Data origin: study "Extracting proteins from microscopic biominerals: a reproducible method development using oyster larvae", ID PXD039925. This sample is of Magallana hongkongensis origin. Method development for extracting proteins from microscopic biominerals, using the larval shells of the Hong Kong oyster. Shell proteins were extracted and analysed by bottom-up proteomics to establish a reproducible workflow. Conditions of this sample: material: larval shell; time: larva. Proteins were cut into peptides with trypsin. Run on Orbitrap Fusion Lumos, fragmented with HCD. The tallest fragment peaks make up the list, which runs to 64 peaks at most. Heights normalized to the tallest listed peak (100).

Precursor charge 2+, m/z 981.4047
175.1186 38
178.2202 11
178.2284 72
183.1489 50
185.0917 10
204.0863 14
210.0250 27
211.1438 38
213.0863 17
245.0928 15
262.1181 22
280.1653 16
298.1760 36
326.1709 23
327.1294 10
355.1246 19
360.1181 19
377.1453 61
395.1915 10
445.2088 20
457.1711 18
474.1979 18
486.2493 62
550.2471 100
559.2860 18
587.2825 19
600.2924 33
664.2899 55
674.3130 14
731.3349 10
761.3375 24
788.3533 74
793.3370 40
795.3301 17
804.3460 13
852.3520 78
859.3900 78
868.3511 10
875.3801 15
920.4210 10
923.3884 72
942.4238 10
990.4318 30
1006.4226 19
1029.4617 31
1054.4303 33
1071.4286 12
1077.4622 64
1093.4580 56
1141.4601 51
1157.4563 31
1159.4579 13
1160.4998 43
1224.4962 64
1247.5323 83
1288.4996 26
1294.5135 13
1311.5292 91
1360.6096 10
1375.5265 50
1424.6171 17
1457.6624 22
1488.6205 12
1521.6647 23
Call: FNDPLSM[Oxidation]SMAGMNPMM[Oxidation]R, probability 0.50; else FNDPLSM[Oxidation]SMAGMNPM[Oxidation]MR, probability 0.45
These differ only in where the modification sits.
Interpreted peaks under the best match:
ion	m/z
y1	175.1186
b2-NH3	245.0928
b2	262.1181
int. PLS-H2O	280.1653
int. PLS	298.1760
int. DPL	326.1709
int. NDP	327.1294
b3-NH3	360.1181
b3	377.1453
int. PLSM[Oxidation]	445.2088
b4-NH3	457.1711
b4	474.1979
y4-CH4SO	486.2493
y4	550.2471
a5	559.2860
b5	587.2825
y5-CH4SO	600.2924
y5	664.2899
b6	674.3130
y6-CH4SO	731.3349
y14-CH4SO++	761.3375
y7-CH4SO	788.3533
y14++	793.3370
y6	795.3301
y7	852.3520
y8-CH4SO	859.3900
y8	923.3884
y9-CH4SO	990.4318
y9	1054.4303
y10-CH4SO	1077.4622
y10	1141.4601
y11-CH4SO	1224.4962
y11	1288.4996
y12-CH4SO	1311.5292
y12	1375.5265
y13-CH4SO	1424.6171
y13	1488.6205
y14-CH4SO	1521.6647